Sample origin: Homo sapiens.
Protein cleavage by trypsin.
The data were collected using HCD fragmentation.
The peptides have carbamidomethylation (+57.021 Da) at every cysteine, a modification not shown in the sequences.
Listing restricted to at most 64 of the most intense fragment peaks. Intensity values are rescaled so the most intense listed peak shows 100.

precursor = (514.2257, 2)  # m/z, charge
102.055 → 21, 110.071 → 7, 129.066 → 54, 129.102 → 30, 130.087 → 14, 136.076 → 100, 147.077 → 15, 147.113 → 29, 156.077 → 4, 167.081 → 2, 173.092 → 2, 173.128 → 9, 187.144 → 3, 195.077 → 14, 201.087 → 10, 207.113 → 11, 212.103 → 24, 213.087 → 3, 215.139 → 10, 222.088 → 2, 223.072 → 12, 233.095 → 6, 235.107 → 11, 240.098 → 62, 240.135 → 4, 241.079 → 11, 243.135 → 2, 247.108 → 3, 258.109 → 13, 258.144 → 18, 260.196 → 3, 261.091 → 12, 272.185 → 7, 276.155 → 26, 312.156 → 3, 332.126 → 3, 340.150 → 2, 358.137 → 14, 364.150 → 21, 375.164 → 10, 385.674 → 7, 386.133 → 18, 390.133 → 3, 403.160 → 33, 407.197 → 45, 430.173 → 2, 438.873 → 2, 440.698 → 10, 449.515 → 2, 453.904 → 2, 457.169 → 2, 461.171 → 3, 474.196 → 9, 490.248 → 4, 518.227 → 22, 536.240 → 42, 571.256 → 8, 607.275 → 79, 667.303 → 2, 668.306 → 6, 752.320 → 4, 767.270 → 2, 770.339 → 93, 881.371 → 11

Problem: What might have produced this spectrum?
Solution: EQYAEMEK, 99%

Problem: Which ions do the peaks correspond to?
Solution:
147.113: y1+
276.155: y2+
407.197: y3+
536.240: y4+
607.275: y5+
770.339: y6+
385.674: y6++
258.109: b2+
129.102: y1-H2O+
130.087: y1-NH3+
258.144: y2-H2O+
518.227: y4-H2O+
881.371: y7-NH3+
440.698: y7-H2O++
240.098: b2-H2O+
241.079: b2-NH3+
403.160: b3-H2O+
474.196: b4-H2O+
102.055: a1+
173.092: int AE-CO
201.087: int AE
207.113: int YA-CO
233.095: int EM-CO
235.107: int YA
261.091: int EM
332.126: int AEM
364.150: int YAE
390.133: int EME
461.171: int AEME
136.076: imm Y

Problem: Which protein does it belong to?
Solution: Biogenesis of lysosome-related organelles complex 1 subunit 5 (BLOC1S5, Q8TDH9), residues 172 to 179.